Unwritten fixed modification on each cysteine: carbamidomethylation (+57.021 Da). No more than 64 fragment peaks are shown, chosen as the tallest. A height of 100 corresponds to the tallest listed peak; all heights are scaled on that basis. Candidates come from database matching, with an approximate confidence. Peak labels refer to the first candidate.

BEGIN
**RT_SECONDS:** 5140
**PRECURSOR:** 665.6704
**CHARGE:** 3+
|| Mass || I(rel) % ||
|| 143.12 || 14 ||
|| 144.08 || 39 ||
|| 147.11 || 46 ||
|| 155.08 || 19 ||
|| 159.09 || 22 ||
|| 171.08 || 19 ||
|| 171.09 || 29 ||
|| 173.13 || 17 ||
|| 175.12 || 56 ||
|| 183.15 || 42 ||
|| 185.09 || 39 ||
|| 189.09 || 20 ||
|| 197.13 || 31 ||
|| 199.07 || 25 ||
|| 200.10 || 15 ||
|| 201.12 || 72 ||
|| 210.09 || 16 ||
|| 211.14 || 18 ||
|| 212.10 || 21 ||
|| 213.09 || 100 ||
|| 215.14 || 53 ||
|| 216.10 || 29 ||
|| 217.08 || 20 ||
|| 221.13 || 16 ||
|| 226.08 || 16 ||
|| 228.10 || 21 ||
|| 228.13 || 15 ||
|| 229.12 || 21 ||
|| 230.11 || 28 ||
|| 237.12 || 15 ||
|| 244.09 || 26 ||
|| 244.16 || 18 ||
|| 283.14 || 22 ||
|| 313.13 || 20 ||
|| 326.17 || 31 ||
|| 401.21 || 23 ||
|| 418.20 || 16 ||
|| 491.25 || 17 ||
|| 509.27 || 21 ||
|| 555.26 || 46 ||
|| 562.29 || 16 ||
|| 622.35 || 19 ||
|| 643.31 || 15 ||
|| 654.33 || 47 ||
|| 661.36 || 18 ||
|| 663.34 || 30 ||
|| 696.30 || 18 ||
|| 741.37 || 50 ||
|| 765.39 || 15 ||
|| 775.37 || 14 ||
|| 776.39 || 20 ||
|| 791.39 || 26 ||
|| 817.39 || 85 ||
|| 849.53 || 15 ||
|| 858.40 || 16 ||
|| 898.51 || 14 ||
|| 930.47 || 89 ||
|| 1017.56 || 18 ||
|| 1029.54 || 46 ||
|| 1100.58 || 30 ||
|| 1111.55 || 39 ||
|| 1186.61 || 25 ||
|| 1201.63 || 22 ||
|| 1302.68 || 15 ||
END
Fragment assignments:
175.12	y1
228.10	b3-H2O
418.20	y3
555.26	y4
654.33	y5
817.39	y6
930.47	y7
1029.54	y8
1100.58	y9
1201.63	y10
1302.68	y11
Likeliest peptide: GSTQATFTTAVLYVHNER
Estimated confidence: 99%
Alternative assignments: none found
Intensity explained: 26%
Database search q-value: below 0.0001
Observed mass: 1993.989 Da
Order not shown by the fragments: G1-F7, N16-E17

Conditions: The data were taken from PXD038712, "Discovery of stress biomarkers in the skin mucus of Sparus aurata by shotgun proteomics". The specimen is from Sparus aurata. Conditions of this sample: material: skin mucus; treatment: hypoxia. Peptides were produced with trypsin as the protease. Note that the instrument was Q Exactive.